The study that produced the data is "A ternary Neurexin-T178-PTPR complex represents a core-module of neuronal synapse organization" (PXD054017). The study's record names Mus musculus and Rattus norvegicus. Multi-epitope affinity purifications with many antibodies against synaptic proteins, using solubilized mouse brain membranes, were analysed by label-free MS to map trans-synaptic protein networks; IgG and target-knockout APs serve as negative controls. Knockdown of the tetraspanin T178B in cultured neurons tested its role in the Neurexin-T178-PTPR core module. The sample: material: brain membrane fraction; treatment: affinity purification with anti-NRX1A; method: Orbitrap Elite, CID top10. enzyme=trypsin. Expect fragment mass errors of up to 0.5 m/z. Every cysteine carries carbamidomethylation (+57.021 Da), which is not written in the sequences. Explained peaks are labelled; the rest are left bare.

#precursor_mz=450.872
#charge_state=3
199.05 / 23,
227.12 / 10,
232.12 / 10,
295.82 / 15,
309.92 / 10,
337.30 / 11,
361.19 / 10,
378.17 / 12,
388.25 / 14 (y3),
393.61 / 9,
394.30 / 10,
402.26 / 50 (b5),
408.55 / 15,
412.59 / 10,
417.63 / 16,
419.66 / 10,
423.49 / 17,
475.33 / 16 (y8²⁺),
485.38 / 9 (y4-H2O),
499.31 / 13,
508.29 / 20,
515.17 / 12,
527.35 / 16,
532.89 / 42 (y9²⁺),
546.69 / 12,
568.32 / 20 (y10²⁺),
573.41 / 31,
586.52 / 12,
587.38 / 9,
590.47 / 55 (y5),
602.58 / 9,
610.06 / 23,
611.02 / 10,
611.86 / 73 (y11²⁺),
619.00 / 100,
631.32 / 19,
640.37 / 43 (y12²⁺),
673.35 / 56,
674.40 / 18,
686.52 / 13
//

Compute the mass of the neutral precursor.
Taking the proton mass 1.00728 off the m/z and then multiplying by 3 gives 1349.594 Da.

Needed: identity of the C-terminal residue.
It is lysine (K).

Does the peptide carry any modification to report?
None.

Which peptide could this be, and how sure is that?
AGSADDEDSDIKK [99%]

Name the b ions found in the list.
b5.

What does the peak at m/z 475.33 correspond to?
The peak at m/z 475.33 is the ion y8²⁺, which here means the last 8 residues (DEDSDIKK), charge 2+.

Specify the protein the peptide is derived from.
Ras-specific guanine nucleotide-releasing factor 1 (Rasgrf1, P27671, Mus musculus), residues 197 to 209.